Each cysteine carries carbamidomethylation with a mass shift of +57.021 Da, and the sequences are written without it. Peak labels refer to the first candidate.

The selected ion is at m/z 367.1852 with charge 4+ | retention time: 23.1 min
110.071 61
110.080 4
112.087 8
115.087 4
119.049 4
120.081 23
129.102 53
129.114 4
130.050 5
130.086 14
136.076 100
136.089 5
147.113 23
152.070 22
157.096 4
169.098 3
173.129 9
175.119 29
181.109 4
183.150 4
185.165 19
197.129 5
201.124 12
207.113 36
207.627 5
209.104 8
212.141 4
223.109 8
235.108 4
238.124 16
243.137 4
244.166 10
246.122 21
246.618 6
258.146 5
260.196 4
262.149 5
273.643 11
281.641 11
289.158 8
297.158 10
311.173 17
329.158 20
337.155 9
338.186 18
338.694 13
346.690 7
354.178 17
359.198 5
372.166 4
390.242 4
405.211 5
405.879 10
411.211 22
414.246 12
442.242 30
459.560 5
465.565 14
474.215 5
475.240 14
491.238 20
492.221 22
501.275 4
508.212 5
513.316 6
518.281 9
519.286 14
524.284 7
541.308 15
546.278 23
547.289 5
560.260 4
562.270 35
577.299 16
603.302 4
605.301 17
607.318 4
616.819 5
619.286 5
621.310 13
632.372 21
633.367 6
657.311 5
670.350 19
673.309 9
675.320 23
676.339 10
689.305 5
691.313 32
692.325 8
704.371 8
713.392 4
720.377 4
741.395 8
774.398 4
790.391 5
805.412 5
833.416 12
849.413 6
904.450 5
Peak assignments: 110.071 (H immonium) | 112.087 (R-NH3 immonium) | 129.114 (R immonium) | 136.076 (Y immonium) | 175.119 (y1) | 207.113 (a2) | 235.108 (b2) | 246.122 (y3++) | 281.641 (y4++) | 329.158 (int GRD) | 337.155 (y5-H2O++) | 338.186 (y2) | 411.211 (y10+++) | 442.242 (int GRDI) | 465.565 (y11+++) | 474.215 (y3-NH3) | 491.238 (y3) | 492.221 (int YGRD) | 562.270 (y4) | 607.318 (y10-H2O++) | 673.309 (y5-H2O) | 676.339 (b6) | 691.313 (y5) | 790.391 (y6) | 904.450 (b8)
Best hit: AYGRDIVEAH[Oxidation]YR (60%)
Observed mass: 1464.712 Da

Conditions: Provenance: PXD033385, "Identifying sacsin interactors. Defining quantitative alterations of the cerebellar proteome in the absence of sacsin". Organisms in this study: Homo sapiens and Mus musculus. Sample details: strain: C57BL/6; material: cerebellum; genotype: Sacs knockout; extract: whole tissue lysate (8 M urea); method: Orbitrap Exploris 480. The protease here was trypsin. Spectra were acquired by HCD fragmentation.